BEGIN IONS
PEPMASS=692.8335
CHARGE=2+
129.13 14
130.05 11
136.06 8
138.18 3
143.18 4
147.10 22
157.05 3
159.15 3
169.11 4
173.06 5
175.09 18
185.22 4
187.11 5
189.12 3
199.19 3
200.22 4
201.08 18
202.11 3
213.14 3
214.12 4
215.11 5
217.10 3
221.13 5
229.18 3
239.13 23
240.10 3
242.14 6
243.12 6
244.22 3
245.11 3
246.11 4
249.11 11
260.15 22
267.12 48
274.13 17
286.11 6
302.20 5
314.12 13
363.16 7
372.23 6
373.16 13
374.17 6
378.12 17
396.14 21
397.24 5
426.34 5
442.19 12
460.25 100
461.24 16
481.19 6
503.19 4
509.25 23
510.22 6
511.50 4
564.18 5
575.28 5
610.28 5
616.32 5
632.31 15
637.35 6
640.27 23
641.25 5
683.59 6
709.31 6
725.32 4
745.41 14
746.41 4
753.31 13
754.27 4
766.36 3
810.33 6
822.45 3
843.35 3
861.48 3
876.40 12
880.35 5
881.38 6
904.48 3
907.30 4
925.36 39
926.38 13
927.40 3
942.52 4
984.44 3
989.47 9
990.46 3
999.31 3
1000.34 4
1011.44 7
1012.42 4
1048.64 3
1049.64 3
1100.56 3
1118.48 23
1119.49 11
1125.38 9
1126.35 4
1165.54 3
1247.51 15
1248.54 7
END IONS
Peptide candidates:
1. HEELMLGDPCLK - 0.99
Modifications: none
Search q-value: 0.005
Protein: Bifunctional glutamate/proline--tRNA ligase (EPRS1, P07814)
Residues: 651-662
Protein's organism: Homo sapiens
Measured neutral mass: 1383.652 Da
Order not shown by the fragments: none
Peak labels:
y1	147.10
y2	260.15
y3	363.16
y4	460.25
y5	575.28
y6	632.31
y7	745.41
y7^2+	373.16
y8	876.40
y9	989.47
y10	1118.48
y11	1247.51
b2	267.12
b3	396.14
b4	509.25
b5	640.27
b6	753.31
b7	810.33
b8	925.36
b10	1125.38
y1-H2O	129.13
y2-H2O	242.14
y2-NH3	243.12
y4-H2O	442.19
y10-H2O	1100.56
b2-H2O	249.11
b3-H2O	378.12
b8-H2O	907.30
a2	239.13
a4	481.19
a6	725.32
b3 M+1	397.24
y4 M+1	461.24
b4 M+1	510.22
b5 M+1	641.25
y7 M+1	746.41
b6 M+1	754.27
b8 M+1	926.38
y9 M+1	990.46
y10 M+1	1119.49
b10 M+1	1126.35
y11 M+1	1248.54

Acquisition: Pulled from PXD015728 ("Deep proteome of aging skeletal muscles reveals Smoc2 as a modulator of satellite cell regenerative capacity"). Source species: Homo sapiens. Protein digestion was performed with trypsin. Instrument for these spectra: Orbitrap Fusion Lumos. Fragments were measured at unit resolution, so match them within 0.5 m/z.